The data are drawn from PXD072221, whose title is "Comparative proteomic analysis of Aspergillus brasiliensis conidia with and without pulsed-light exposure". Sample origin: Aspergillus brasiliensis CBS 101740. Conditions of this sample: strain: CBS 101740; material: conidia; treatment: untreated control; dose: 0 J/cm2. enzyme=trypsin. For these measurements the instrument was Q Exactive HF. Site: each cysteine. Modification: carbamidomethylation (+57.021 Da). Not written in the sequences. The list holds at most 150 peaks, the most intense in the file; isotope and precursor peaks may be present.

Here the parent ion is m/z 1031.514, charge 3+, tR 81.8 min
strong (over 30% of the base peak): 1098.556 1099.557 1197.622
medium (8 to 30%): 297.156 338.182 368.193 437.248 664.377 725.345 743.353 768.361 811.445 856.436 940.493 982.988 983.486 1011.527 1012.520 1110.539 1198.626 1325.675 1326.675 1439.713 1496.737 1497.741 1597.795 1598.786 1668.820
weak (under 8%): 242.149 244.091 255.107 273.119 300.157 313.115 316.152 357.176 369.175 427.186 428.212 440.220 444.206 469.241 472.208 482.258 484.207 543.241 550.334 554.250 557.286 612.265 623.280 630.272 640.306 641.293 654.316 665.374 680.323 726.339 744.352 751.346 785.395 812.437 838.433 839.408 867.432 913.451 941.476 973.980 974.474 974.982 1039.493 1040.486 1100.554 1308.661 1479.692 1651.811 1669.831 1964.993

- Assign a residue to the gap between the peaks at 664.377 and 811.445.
  The interval measures 147.068 and matches phenylalanine (F), residue mass 147.068.

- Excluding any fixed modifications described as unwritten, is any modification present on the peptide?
  The answer is no.

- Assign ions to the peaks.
  m/z 338.182: y2
m/z 437.248: y3
m/z 550.334: y4
m/z 664.377: y5
m/z 811.445: y6
m/z 940.493: y7
m/z 1011.527: y8
m/z 1098.556: y9
m/z 1197.622: y10
m/z 1325.675: y11
m/z 1439.713: y12
m/z 1496.737: y13
m/z 1597.795: y14
m/z 1668.820: y15
m/z 1964.993: y18
m/z 982.988: y18^2+
m/z 300.157: b3
m/z 428.212: b4
m/z 543.241: b5
m/z 630.272: b6
m/z 743.353: b7
m/z 856.436: b8
m/z 913.451: b9
m/z 1308.661: y11-17
m/z 1479.692: y13-17
m/z 1651.811: y15-17
m/z 973.980: y18-18^2+
m/z 612.265: b6-18
m/z 725.345: b7-18
m/z 726.339: b7-17
m/z 838.433: b8-18
m/z 839.408: b8-17
m/z 1039.493: b11-18
m/z 1040.486: b11-17
m/z 1110.539: b12-18
m/z 242.149: internal IQ
m/z 244.091: internal QD
m/z 255.107: internal TGN-18
m/z 273.119: internal TGN
m/z 297.156: internal PAQ
m/z 316.152: internal DSL
m/z 357.176: internal DIQ
m/z 368.193: internal APAQ
m/z 444.206: internal IQDS
m/z 469.241: internal PAQAT
m/z 744.352: b7 M+1
m/z 974.474: y18-18^2+ M+1
m/z 974.982: y18-18^2+ M+2
m/z 983.486: y18^2+ M+1
m/z 1099.557: y9 M+1
m/z 1100.554: y9 M+2
m/z 1198.626: y10 M+1
m/z 1326.675: y11 M+1
m/z 1497.741: y13 M+1
m/z 1598.786: y14 M+1
m/z 1669.831: y15 M+1

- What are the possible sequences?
  1. ADIQDSLLGGSAPAQATGNQVSAEFNLVYR: 99%